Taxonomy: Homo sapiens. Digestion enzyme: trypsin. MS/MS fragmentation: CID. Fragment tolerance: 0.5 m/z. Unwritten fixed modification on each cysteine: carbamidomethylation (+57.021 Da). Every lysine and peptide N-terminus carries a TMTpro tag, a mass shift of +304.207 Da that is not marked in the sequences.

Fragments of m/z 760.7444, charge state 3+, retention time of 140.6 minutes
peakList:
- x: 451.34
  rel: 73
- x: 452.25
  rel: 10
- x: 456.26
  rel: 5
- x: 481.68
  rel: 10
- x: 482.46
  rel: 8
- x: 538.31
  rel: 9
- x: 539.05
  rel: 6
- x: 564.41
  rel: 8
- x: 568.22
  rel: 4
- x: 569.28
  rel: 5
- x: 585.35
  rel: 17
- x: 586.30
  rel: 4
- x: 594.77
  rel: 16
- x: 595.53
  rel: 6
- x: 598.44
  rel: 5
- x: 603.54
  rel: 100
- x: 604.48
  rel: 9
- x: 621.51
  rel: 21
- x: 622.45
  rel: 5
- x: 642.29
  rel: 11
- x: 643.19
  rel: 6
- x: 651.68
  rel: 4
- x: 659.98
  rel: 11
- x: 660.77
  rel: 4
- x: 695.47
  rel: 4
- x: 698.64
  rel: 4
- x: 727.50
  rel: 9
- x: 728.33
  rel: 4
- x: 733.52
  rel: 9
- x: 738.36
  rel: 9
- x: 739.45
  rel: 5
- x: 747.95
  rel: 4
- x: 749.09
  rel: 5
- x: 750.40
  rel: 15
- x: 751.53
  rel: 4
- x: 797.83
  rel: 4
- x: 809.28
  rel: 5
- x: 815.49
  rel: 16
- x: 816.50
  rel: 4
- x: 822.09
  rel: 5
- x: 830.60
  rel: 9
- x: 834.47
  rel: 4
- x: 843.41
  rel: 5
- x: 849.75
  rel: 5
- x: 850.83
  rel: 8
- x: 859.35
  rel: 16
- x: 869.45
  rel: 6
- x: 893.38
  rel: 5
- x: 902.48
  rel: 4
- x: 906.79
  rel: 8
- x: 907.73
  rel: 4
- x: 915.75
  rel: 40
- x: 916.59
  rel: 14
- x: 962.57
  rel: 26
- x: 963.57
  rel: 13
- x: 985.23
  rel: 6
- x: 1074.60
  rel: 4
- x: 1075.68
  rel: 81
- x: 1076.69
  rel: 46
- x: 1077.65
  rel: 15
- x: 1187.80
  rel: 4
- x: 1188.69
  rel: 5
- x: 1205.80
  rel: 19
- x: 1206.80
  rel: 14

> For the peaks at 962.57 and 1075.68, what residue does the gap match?
gap=113.11; residue=leucine or isoleucine (L/I); residue mass=113.08

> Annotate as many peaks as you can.
451.34  y1 +K
564.41  y2 +L
621.51  y3 +G
750.40  y4 +E
1205.80  y8
603.54  y8^2
659.98  y9^2 +L
815.49  b4
962.57  b5 +F
1075.68  b6 +L
538.31  b6^2
830.60  b11^2
859.35  b12^2 +G
915.75  b13^2 +L
1188.69  y8-17
733.52  y10^2 or y4-17
452.25  y1 iso1
622.45  y3 iso1
751.53  y4 iso1
816.50  b4 iso1
963.57  b5 iso1
1076.69  b6 iso1
1206.80  y8 iso1

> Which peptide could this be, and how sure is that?
* SFEFFLPDNEEGLK 99%

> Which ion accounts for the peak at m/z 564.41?
The peak at m/z 564.41 is y2: the last 2 residues (LK), charge 1+.

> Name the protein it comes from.
6-phosphofructo-2-kinase/fructose-2,6-bisphosphatase 4 (PFKFB4, Q16877), residues 88 to 101.

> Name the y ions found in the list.
y1, y2, y3, y4, y8 and y9.